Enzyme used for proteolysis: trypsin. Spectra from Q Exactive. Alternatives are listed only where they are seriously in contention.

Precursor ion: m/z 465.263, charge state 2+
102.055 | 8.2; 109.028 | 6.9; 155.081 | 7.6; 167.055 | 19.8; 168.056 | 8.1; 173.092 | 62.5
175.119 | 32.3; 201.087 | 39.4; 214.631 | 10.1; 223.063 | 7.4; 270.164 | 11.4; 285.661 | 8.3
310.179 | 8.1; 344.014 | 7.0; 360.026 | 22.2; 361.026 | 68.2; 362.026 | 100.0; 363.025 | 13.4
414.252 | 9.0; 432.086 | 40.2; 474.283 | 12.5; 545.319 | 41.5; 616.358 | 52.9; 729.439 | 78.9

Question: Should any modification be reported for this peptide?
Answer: Modifications to report: none.

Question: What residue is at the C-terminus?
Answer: Arginine, written R.

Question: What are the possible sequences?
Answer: AELAAWLR
Conf.: high, 99%

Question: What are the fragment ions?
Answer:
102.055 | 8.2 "Imm-E"; 109.028 | 6.9 "unassigned"; 155.081 | 7.6 "unassigned"; 167.055 | 19.8 "unassigned"; 168.056 | 8.1 "unassigned"; 173.092 | 62.5 "a2"
175.119 | 32.3 "y1"; 201.087 | 39.4 "b2"; 214.631 | 10.1 "unassigned"; 223.063 | 7.4 "unassigned"; 270.164 | 11.4 "unassigned"; 285.661 | 8.3 "unassigned"
310.179 | 8.1 "unassigned"; 344.014 | 7.0 "unassigned"; 360.026 | 22.2 "unassigned"; 361.026 | 68.2 "unassigned"; 362.026 | 100.0 "unassigned"; 363.025 | 13.4 "unassigned"
414.252 | 9.0 "unassigned"; 432.086 | 40.2 "unassigned"; 474.283 | 12.5 "y3"; 545.319 | 41.5 "y4"; 616.358 | 52.9 "y5"; 729.439 | 78.9 "y6"

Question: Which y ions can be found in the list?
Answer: y1, y3, y4, y5 and y6.

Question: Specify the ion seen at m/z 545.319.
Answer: The peak at m/z 545.319 is the ion y4, which here means the last 4 residues (AWLR), charge 1+.

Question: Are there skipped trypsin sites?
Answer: No missed cleavages.